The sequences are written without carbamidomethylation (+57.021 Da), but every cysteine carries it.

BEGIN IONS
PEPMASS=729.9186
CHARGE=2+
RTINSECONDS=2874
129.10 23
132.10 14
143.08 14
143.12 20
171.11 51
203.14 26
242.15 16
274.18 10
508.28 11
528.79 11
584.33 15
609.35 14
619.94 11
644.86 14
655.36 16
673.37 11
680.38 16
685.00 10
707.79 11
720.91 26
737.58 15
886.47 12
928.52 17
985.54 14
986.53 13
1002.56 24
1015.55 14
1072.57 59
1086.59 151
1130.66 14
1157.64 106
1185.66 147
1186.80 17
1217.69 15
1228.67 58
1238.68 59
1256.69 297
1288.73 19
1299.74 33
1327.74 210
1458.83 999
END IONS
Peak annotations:
132.10 → y1 +L
203.14 → y2 +A
274.18 → y3 +A
1002.56 → y10
1130.66 → y11 +K
1217.69 → y12 +S
609.35 → y12 2+
1288.73 → y13 +A
644.86 → y13 2+
680.38 → y14 2+ +A
171.11 → b2 +VA
242.15 → b3 +A
886.47 → b9
985.54 → b10 +V
1072.57 → b11 +S
1185.66 → b12 +L
1256.69 → b13 +A
1327.74 → b14 +A
584.33 → b12-H2O 2+
1238.68 → b13-H2O
655.36 → b14-H2O 2+
143.12 → a2
1299.74 → a14
720.91 → precursor-H2O 2+
1458.83 → precursor
143.08 → int AA
ID: VAASKERSGVSLAAL
Assignment confidence: confident, 99%
Modified residues: none | Molecular formula: C62H111N19O21 | Precursor error: +1.7 ppm | Order taken from the database: E6-G9

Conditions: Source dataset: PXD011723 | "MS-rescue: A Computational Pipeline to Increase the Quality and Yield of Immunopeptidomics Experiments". The sample derives from Homo sapiens. Conditions of this sample: strain: Jurkat; material: cells; health: T-cell acute lymphoblastic leukemia; treatment: lysis with sodium deoxycholate; dose: 0.25% (w/v); extract: HLA class I immunoprecipitation (W6/32); fraction: pooled odd fractions. Digestion protocol: none (no protease). Spectrometer: Orbitrap Fusion Lumos.